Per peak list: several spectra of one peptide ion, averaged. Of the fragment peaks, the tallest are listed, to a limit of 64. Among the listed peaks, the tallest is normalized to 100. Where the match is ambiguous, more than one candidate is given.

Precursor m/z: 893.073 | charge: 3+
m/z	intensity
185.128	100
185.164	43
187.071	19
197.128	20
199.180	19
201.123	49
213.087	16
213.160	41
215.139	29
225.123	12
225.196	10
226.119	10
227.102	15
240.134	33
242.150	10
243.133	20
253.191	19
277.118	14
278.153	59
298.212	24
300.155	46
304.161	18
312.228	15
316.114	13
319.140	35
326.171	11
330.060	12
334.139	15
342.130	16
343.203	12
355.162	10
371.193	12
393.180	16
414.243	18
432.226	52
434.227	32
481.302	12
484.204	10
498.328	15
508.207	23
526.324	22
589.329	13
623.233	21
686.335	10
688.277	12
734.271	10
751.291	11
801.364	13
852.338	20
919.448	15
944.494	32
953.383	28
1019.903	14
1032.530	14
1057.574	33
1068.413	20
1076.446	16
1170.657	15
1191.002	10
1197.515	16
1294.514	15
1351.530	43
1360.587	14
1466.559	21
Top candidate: ALLDILADEKEN(+0.98)GPEDTTQDDDMK
Posterior probability: 99%
Mods: deamidation on N12
Formula: C110H177N27O48S
Explained intensity: 40%
Backbone bonds with an ion: 15 of 23
Protein match: RNA polymerase sigma factor RpoS (rpoS, P13445)
Protein's organism: Escherichia coli
Assigned peaks:
| m/z | ion |
|---|---|
| 278.153 | y2+ |
| 393.180 | y3+ |
| 508.207 | y4+ |
| 623.233 | y5+ |
| 751.291 | y6+ |
| 852.338 | y7+ |
| 953.383 | y8+ |
| 1068.413 | y9+ |
| 1294.514 | y11+ |
| 1351.530 | y12+ |
| 1466.559 | y13+ |
| 1019.903 | y18++ |
| 1076.446 | y19++ |
| 185.128 | b2+ |
| 298.212 | b3+ |
| 526.324 | b5+ |
| 734.271 | y6-NH3+ |
| 498.328 | a5+ |
| 300.155 | int. LAD |
| 316.114 | int. ADE |
| 342.130 | int. PED |

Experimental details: Species: Escherichia coli. For these spectra the fragmentation method was HCD.